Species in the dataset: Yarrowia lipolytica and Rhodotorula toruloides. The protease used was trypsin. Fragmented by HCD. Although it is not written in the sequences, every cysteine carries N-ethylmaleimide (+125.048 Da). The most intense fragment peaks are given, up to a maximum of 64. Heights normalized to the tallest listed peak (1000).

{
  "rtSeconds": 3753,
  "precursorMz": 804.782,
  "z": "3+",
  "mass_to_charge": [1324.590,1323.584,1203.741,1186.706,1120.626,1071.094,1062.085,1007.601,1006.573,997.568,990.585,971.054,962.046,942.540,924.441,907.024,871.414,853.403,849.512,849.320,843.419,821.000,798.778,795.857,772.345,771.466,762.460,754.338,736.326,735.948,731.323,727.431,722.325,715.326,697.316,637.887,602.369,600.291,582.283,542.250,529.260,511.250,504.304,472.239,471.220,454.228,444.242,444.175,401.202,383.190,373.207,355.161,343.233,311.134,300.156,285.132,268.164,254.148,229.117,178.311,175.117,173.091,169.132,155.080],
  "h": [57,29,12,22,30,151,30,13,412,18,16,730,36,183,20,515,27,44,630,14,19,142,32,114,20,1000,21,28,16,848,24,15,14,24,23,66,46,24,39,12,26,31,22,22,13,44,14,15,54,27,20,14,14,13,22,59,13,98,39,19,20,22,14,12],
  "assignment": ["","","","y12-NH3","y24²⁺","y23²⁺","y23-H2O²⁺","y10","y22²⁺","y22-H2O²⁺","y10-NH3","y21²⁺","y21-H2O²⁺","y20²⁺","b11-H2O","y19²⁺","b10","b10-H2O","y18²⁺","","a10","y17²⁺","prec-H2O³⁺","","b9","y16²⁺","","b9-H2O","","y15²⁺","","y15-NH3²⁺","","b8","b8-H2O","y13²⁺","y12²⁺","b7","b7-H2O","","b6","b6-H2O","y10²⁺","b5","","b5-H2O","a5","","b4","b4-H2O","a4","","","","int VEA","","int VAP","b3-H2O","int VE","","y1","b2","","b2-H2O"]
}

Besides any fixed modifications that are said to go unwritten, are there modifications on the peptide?
No, none to report.

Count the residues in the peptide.
Residue count: 26.

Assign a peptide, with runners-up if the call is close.
ATVEAGADGVAPVAPVPVAARPLGAR
Estimated probability: 99%
Alternatives: none

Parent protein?
BY PROTMAP: gi|647395273|emb|CDR36563.1| RHTO0S02e03840g1_1 [Rhodosporidium toruloides] (FGENESH: predicted gene_8.389, A0A0K3CI80, Rhodotorula toruloides), residues 103 to 128.

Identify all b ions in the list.
b2, b4, b5, b6, b7, b8, b9 and b10.

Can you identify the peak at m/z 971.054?
Ion: y21²⁺. m/z: 971.054. Corresponds to the last 21 residues (GADGVAPVAPVPVAARPLGAR), charge 2+.

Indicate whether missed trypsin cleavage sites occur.
Zero.